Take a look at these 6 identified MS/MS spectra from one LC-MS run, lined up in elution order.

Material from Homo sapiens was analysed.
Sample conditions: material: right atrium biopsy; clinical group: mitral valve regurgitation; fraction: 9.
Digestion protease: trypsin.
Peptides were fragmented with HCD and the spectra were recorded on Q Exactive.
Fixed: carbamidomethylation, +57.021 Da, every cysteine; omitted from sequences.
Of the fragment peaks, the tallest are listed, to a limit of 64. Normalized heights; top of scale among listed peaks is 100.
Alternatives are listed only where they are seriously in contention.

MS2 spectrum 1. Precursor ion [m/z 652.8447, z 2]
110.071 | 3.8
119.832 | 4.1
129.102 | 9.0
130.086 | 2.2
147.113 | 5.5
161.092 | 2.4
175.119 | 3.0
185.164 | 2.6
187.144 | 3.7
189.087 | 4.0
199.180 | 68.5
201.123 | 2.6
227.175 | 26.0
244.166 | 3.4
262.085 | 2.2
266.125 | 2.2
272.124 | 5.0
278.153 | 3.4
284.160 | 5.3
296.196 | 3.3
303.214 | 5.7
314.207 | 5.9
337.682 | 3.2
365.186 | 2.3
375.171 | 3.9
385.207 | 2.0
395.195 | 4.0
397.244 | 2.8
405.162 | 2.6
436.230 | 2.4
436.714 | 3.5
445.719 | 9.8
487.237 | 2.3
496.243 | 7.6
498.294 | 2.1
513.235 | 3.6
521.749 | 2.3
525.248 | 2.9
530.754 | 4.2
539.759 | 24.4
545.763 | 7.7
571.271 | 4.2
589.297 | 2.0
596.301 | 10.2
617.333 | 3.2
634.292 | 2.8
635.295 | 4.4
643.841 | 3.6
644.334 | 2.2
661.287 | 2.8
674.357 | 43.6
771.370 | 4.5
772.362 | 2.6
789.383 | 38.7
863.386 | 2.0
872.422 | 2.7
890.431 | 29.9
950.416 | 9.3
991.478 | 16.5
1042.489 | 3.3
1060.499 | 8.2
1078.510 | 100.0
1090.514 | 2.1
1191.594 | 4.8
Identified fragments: 1078.510 = y10+ | 199.180 = a2+ | 674.357 = y6+ | 789.383 = y7+ | 890.431 = y8+ | 227.175 = b2+ | 539.759 = y10++ | 991.478 = y9+ | 596.301 = y11++ | 445.719 = y8++ | 129.102 = y1-H2O+ | 1060.499 = y10-H2O+ | 496.243 = y9++ | 314.207 = b3+ | 303.214 = y2+ | 147.113 = y1+ | 1191.594 = y11+ | 771.370 = y7-H2O+ | 530.754 = y10-H2O++ | 571.271 = b11-NH3++ | 189.087 = ST internal | 395.195 = y7++ | 643.841 = prec-H2O++ | 436.714 = y8-H2O++ | 296.196 = b3-H2O+ | 337.682 = y6++ | 617.333 = y5+ | 397.244 = b4-H2O+ | 872.422 = y8-H2O+ | 772.362 = y7-NH3+ | 405.162 = STTN[+0.9840] internal | 201.123 = IS internal | 161.092 = ST-CO internal | 487.237 = y9-H2O++ | 644.334 = prec-NH3++ | 130.086 = y1-NH3+ | 498.294 = b5-H2O+
Best hit: IISTTN[+0.9840]GGQERK (high, 99%)
PTMs: deamidation on N6
Mass error: +1.3 ppm
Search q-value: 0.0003
Species: Homo sapiens
Residues whose order the peaks leave open: G8-E10

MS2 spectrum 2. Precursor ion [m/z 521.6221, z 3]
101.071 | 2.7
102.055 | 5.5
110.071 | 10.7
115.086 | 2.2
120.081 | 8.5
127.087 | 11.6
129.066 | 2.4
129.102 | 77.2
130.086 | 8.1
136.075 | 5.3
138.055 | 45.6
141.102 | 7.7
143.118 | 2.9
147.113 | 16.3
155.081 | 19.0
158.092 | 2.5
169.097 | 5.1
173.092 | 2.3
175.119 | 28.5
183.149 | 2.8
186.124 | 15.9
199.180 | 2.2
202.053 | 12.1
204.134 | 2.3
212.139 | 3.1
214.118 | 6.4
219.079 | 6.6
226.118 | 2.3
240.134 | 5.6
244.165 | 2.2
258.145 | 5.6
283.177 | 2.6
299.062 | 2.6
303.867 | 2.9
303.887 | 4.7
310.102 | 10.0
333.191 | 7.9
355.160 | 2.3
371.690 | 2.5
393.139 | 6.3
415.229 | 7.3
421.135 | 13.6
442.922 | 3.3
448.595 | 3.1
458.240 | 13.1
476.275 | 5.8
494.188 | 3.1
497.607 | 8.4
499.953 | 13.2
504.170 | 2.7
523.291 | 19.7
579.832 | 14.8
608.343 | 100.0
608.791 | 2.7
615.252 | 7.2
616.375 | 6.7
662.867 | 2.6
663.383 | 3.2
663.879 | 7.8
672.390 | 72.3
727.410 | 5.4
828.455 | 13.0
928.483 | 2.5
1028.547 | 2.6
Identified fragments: 608.343 = y11++ | 672.390 = y12++ | 175.119 = y1+ | 523.291 = y9++ | 155.081 = b2-CH4SO+ | 579.832 = y10++ | 499.953 = prec-CH4SO+++ | 497.607 = y13+++ | 663.879 = y12-NH3++ | 616.375 = y5+ | 219.079 = b2+ | 663.383 = y12-H2O++ | 448.595 = y12+++ | 1028.547 = y9-NH3+ | 283.177 = b3-CH4SO+ | 158.092 = y1-NH3+
Best hit: AM[+15.9949]KGLGTRDNTLIR selected as M+1 (fairly high, 90%)
PTMs: oxidation on M2
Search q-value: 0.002
Species: Homo sapiens
Residues whose order the peaks leave open: G6-D9, N10-I13

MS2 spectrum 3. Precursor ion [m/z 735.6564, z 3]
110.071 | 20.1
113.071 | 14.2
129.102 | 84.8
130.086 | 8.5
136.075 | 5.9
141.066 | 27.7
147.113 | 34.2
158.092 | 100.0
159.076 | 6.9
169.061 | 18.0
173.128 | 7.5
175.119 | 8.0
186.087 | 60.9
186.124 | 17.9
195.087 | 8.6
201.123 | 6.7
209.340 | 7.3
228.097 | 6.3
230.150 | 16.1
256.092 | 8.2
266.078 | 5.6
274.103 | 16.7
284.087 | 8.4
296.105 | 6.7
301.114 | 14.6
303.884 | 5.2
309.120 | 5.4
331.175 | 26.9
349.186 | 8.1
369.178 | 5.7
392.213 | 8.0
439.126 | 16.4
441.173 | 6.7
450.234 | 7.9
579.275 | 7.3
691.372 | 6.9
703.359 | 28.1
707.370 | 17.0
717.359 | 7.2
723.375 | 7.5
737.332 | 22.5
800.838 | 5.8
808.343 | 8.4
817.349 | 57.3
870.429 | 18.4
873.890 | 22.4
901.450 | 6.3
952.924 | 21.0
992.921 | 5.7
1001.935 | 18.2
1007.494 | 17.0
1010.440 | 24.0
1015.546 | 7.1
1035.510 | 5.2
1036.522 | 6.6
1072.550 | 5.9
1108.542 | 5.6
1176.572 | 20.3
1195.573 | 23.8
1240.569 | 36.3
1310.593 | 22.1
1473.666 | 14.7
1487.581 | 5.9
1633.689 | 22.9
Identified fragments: 158.092 = a2+ | 129.102 = y1-H2O+ | 186.087 = b2+ | 817.349 = y12++ | 147.113 = y1+ | 141.066 = GT-H2O internal | 331.175 = y2-H2O+ | 1010.440 = y16++ | 1195.573 = y9+ | 1633.689 = y12+ | 737.332 = y11++ | 873.890 = y13++ | 1310.593 = y10+ | 952.924 = y15++ | 110.071 = imm(H) | 870.429 = y6+ | 1001.935 = y16-NH3++ | 169.061 = b2-NH3+ | 1007.494 = y7+ | 707.370 = y5+ | 274.103 = DGT internal | 439.126 = CYD internal | 1473.666 = y11+ | 301.114 = b3+ | 130.086 = y1-NH3+ | 284.087 = b3-NH3+ | 808.343 = y12-H2O++ | 256.092 = DGT-H2O internal | 349.186 = y2+ | 450.234 = y3+ | 579.275 = y4+ | 159.076 = GT internal | 441.173 = b5-H2O+ | 136.075 = imm(Y) | 1108.542 = y8+
Best hit: NADGTICYDSTHYKETW[+15.9949]K (fairly high, 90%)
PTMs: oxidation on W17
Mass error: -0.3 ppm
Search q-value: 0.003
Species: Homo sapiens
Residues whose order the peaks leave open: N1-A2, G4-T5

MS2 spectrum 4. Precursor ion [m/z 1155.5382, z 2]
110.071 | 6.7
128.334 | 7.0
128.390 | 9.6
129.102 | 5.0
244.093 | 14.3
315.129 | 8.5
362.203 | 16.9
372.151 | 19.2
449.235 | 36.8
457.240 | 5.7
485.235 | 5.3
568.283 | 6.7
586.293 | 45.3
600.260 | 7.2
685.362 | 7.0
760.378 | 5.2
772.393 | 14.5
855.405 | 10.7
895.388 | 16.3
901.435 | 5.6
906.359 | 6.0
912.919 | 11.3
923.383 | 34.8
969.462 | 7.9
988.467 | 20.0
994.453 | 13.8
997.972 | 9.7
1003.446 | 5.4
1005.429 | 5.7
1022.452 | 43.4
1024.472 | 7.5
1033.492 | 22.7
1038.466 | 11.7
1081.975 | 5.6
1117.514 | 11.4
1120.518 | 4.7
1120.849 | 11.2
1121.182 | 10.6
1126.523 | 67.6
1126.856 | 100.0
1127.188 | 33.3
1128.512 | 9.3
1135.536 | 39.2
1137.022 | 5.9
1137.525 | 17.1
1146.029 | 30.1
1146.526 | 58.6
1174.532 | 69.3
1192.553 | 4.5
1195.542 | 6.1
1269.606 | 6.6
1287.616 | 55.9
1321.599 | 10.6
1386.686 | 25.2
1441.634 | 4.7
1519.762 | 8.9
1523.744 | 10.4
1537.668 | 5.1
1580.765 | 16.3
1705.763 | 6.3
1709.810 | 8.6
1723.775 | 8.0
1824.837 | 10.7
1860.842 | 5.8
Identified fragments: 1174.532 = y12+ | 1146.526 = prec-NH3++ | 1287.616 = y13+ | 586.293 = y6+ | 1022.452 = b10+ | 1135.536 = b11+ | 449.235 = y5+ | 923.383 = b9+ | 1146.029 = prec-H2O++ | 1386.686 = y14+ | 1033.492 = y21++ | 988.467 = y10+ | 372.151 = b4+ | 362.203 = y4+ | 1580.765 = y16+ | 895.388 = a9+ | 772.393 = y8+ | 244.093 = b2+ | 994.453 = a10+ | 1038.466 = b21++ | 1117.514 = y11+ | 912.919 = y18++ | 855.405 = y17++ | 1824.837 = y18+ | 1321.599 = b13+ | 1523.744 = y15+ | 997.972 = y20++ | 1709.810 = y17+ | 315.129 = b3+ | 1723.775 = b17+ | 969.462 = y19++ | 600.260 = b6+ | 685.362 = y7+ | 110.071 = imm(H) | 1269.606 = y13-H2O+ | 1705.763 = b17-H2O+ | 906.359 = b9-NH3+ | 1860.842 = b18+ | 457.240 = a5+ | 1005.429 = b10-NH3+ | 901.435 = y9+ | 1081.975 = b22++ | 485.235 = b5+ | 1537.668 = b15+ | 129.102 = y1-H2O+ | 1192.553 = b12+
Best hit: NEAGIDEGHVIGESESVHSGASK selected as M+1 (high, 99%)
PTMs: none
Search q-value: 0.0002
Species: Homo sapiens
Residues whose order the peaks leave open: N1-E2, G20-A21

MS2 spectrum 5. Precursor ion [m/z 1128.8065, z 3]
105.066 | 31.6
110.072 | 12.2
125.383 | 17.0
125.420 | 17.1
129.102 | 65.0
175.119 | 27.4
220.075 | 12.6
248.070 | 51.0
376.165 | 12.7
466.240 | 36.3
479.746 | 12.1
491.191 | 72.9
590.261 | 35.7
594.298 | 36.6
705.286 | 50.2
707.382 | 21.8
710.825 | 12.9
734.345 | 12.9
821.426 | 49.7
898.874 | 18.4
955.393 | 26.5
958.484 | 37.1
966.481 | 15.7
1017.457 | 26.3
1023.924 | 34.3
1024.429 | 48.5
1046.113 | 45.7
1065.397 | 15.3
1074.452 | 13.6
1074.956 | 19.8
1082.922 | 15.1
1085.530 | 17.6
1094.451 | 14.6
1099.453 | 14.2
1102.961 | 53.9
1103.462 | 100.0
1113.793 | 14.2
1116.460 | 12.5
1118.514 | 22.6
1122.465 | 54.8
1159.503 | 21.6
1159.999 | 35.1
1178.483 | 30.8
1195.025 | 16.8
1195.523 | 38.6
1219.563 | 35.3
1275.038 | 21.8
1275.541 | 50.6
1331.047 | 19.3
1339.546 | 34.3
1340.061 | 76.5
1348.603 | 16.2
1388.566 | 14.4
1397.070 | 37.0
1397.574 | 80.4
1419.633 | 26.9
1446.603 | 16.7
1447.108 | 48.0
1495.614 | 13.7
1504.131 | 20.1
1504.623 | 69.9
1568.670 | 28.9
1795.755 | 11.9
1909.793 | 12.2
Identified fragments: 1103.462 = y19++ isotope | 1397.574 = y24++ isotope | 491.191 = b4+ | 1504.623 = y26++ isotope | 1122.465 = prec-NH3+++ | 1102.961 = y19++ | 248.070 = b2+ | 1275.541 = y22++ isotope | 705.286 = b6+ | 821.426 = y7+ | 1024.429 = y17++ isotope | 1447.108 = y25++ isotope | 1195.523 = y21++ isotope | 958.484 = y8+ | 1397.070 = y24++ | 594.298 = y5+ | 466.240 = y4+ | 590.261 = b5+ | 1219.563 = y10+ | 1159.999 = y20++ isotope | 1023.924 = y17++ | 1178.483 = b10+ | 175.119 = y1+ | 1419.633 = y12+ | 955.393 = y16++ | 1118.514 = y9+ | 1275.038 = y22++ | 707.382 = y6+ | 1159.503 = y20++ | 1504.131 = y26++ | 1074.956 = y18++ isotope | 1331.047 = y23-NH3++ | 1195.025 = y21++ | 1446.603 = y25++ | 1348.603 = y11+ | 1065.397 = b9+ | 1094.451 = y19-NH3++ | 1388.566 = y24-NH3++ | 1495.614 = y26-NH3++ | 1074.452 = y18++ | 376.165 = b3+ | 220.075 = a2+ | 110.072 = imm(H) | 1909.793 = y16+ | 479.746 = y8++ | 1795.755 = y15+
Best hit: SCKDVDECALGTHNCSEAETCHNIQGSFR selected as M+2 (high, 99%)
PTMs: only the fixed ones
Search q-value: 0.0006
Species: Homo sapiens
Residues whose order the peaks leave open: S1-C2, C15-E17, G26-F28

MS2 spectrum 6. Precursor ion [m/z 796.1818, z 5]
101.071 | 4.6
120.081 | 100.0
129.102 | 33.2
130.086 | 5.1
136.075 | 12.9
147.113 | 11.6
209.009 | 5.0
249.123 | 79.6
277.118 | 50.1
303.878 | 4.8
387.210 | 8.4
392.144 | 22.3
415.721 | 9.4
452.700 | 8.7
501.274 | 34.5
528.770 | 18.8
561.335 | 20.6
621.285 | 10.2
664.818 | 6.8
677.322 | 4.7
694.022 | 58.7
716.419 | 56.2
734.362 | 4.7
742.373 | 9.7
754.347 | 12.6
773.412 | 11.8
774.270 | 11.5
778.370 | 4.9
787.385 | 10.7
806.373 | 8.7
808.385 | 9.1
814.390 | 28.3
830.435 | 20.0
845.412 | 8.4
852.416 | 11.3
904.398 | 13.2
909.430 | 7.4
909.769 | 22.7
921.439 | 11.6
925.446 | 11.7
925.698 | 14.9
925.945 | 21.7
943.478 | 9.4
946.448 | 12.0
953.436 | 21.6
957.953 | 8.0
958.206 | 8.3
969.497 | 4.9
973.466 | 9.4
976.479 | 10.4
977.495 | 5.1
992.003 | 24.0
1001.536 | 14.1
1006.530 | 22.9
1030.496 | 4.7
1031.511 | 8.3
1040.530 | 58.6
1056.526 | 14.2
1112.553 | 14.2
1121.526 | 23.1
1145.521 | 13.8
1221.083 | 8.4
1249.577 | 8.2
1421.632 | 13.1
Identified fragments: 120.081 = imm(F) | 249.123 = a2+ | 694.022 = y20+++ | 1040.530 = y20++ | 277.118 = b2+ | 129.102 = y1-H2O+ | 814.390 = y24+++ | 992.003 = y19++ | 1121.526 = b9+ | 909.769 = y27+++ isotope | 392.144 = b3+ | 953.436 = b7+ | 561.335 = y5+ | 830.435 = y8+ | 528.770 = y10++ | 1112.553 = y22++ | 1056.526 = y10+ | 1421.632 = b12+ | 136.075 = imm(Y) | 773.412 = y7+ | 925.446 = a7+ | 147.113 = y1+ | 943.478 = y18++ | 415.721 = y8++ | 387.210 = y7++ | 1221.083 = y24++ | 1249.577 = b10+ | 909.430 = y27+++ | 130.086 = y1-NH3+ | 101.071 = imm(Q)
Best hit: FEDYLREPAQGDLGCGSPPHRPPAPSSPEGPDTGQKK selected as M+2 (fairly high, 90%)
PTMs: only the fixed ones
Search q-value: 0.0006
Species: Homo sapiens
Residues whose order the peaks leave open: F1-E2, Y4-E7, P8-A9, G11-D12, G14-C15, G16-S17, H20-S27, P28-E29, P31-D32, T33-K36